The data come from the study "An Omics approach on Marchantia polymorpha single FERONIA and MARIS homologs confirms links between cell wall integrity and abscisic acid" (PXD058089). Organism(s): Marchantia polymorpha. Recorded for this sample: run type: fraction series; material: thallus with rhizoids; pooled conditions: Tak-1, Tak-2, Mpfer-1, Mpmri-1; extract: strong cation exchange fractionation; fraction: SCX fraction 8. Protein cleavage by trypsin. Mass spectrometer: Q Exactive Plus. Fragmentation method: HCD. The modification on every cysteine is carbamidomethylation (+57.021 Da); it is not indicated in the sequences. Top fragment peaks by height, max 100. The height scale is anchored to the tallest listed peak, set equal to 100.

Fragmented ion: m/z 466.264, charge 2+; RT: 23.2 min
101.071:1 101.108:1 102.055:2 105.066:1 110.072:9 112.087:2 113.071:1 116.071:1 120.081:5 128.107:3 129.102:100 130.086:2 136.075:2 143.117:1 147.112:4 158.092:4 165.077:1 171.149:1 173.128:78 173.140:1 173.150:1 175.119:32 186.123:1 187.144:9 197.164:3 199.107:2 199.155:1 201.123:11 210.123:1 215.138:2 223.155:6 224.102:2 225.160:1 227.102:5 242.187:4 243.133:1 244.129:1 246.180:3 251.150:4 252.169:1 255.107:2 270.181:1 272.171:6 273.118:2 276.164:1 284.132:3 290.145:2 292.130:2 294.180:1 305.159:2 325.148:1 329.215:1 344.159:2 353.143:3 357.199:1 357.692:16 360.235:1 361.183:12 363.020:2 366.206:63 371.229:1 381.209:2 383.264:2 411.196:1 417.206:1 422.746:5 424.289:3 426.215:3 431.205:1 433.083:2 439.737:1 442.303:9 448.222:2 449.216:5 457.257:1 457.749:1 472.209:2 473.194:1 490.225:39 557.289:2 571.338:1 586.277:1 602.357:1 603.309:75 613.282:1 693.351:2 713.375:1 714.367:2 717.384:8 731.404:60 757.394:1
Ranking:
1. SIKLEADR (prob. 99%)
Mods: none
Calculated mass: 930.5134 Da
Intensity explained: 64%
Bond coverage: 7 of 7
From protein: Large ribosomal subunit protein bL9c (AXG93_620s1260, A0A176VQT9)
Position in protein: 104-111
Protein's organism: Marchantia polymorpha
Observed mass: 930.513 Da
Order taken from the database: none
What each peak is:
y1: 175.119
y2: 290.145
y3: 361.183
y4: 490.225
y5: 603.309
y6: 731.404
y6^2: 366.206
y7^2: 422.746
b2: 201.123
b3: 329.215
b4: 442.303
y1-NH3: 158.092
y2-NH3: 273.118
y3-NH3: 344.159
y4-H2O: 472.209
y4-NH3: 473.194
y5-NH3: 586.277
y6-H2O^2: 357.199
y6-NH3^2: 357.692
b4-H2O: 424.289
a2: 173.128
precursor-H2O^2: 457.257
precursor-NH3^2: 457.749
internal LE-CO: 215.138
internal IK: 242.187
internal LE: 243.133
internal KLE: 371.229
imm K: 101.108
imm E: 102.055
imm R-NH3: 112.087